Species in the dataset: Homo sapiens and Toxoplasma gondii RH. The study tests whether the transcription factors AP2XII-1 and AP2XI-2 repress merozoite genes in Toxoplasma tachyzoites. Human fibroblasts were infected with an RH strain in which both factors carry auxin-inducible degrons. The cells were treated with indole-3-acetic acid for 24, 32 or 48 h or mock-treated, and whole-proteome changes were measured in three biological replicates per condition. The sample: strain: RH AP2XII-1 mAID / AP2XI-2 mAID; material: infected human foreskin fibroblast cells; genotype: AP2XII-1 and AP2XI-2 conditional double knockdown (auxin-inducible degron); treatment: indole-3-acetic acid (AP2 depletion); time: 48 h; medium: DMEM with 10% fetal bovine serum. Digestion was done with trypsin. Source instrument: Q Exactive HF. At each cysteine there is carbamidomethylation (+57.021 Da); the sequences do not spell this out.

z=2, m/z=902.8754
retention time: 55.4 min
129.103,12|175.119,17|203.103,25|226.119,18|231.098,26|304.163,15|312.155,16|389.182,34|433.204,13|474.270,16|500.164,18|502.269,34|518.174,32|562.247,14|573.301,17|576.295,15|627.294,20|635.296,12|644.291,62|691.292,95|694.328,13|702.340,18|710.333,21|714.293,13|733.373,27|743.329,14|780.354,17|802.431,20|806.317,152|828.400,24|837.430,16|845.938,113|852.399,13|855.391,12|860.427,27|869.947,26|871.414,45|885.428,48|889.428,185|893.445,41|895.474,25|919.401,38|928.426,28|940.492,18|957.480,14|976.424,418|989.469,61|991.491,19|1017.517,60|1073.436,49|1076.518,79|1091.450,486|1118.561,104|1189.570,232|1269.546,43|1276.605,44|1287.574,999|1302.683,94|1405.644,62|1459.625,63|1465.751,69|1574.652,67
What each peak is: 175.12 y1 | 304.16 y2 | 433.20 y3 | 562.25 y4 | 691.29 y5 | 806.32 y6 | 919.40 y7 | 976.42 y8 | 1091.45 y9 | 1287.57 y11 | 644.29 y11(2+) | 1459.63 y13 | 1574.65 y14 | 231.10 b2 | 518.17 b5 | 714.29 b7 | 1073.44 y9-H2O | 500.16 b5-H2O | 203.10 a2 | 312.16 int. DPV
Candidates:
1. TEDGDPVDGIDEEEER [0.99]
Mods: none
Calculated mass: 1803.7283 Da
Share of listed intensity explained: 59%
Cleavages seen: 12 of 15
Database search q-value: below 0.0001